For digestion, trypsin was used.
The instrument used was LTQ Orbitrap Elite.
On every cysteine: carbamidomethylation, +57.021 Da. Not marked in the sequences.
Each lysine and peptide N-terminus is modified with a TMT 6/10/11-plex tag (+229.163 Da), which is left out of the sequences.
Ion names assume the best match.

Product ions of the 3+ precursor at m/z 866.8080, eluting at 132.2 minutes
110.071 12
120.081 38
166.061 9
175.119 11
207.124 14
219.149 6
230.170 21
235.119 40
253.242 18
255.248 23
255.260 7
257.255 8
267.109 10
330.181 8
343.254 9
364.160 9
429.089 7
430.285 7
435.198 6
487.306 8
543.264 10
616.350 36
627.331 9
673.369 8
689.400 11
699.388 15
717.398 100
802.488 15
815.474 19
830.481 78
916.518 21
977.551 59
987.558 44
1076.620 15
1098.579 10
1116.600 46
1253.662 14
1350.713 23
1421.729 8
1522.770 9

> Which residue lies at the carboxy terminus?
Arginine [R].

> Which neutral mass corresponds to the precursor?
2597.402 Da. Working: subtract the proton mass 1.00728 from the m/z, then multiply by 3.

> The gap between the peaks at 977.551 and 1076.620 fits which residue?
Taking the difference yields 99.069, in agreement with valine (V), residue mass 99.068.

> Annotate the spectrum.
y1 +R 175.119, y8 815.474, y9 +T 916.518, y10 +A 987.558, y11 +E 1116.600, y12 +H 1253.662, y12^2 627.331, y13 +P 1350.713, b1 +I 343.254, b2 +S 430.285, b3 +G 487.306, b4 +E 616.350, b5 +T 717.398, b6 +I 830.481, b7 +F 977.551, b8 +V 1076.620, y11-H2O 1098.579, b5-H2O 699.388, a5 689.400, a6 802.488, int PH-CO 207.124, int PH 235.119, int HE 267.109, int PHE 364.160, int APHE 435.198, H immonium 110.071, F immonium 120.081, tag ion 230.170

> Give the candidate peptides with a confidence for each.
ISGETIFVTAPHEATSGIIGVNR
P(correct): 99%